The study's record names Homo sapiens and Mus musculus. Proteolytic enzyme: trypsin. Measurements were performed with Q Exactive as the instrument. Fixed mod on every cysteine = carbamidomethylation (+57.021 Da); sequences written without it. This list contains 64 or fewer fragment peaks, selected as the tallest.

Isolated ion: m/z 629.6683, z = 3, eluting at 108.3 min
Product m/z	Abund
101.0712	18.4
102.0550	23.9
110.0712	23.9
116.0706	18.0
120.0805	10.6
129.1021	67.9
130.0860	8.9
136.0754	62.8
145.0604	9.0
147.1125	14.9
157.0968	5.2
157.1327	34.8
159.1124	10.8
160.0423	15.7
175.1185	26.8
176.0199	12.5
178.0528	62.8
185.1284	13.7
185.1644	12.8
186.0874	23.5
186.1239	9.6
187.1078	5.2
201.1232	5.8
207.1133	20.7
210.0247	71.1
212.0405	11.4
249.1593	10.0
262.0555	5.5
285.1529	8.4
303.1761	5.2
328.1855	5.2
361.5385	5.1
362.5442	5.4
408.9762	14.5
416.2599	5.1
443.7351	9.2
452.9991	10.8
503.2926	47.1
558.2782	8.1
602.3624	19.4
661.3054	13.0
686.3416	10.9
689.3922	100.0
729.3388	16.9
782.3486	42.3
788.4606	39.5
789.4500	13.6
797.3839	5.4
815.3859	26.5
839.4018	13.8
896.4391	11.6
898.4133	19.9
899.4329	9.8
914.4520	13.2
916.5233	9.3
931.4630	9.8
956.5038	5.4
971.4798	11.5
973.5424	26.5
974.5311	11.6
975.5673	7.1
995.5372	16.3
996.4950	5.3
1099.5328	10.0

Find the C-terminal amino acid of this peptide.
That is arginine (R).

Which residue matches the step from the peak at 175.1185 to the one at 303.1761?
Difference 128.0576, in line with glutamine (Q) (residue mass 128.0586).

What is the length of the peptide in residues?
18 residues long.

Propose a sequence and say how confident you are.
GSDGKLQEVGQVSVSLQR (confident)

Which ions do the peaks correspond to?
689.3922 → y6
503.2926 → y4
788.4606 → y7
175.1185 → y1
973.5424 → y9
815.3859 → b8
102.0550 → E immonium
602.3624 → y5
101.0712 → Q immonium
914.4520 → b9
896.4391 → b9-H2O
971.4798 → b10
686.3416 → b7
1099.5328 → b11
916.5233 → y8
145.0604 → b2
285.1529 → int VGQ
956.5038 → y9-NH3
797.3839 → b8-H2O
303.1761 → y2
416.2599 → y3

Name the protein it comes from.
Integrin alpha-V (ITGAV, P06756, Homo sapiens), residues 334 to 351 (shared; other genes: 1).

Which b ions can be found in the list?
b2, b7, b8, b9, b10 and b11.

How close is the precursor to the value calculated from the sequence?
Since the calculated m/z is 629.6692, the error works out to -1.4 ppm.

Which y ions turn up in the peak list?
y1, y2, y3, y4, y5, y6, y7, y8 and y9.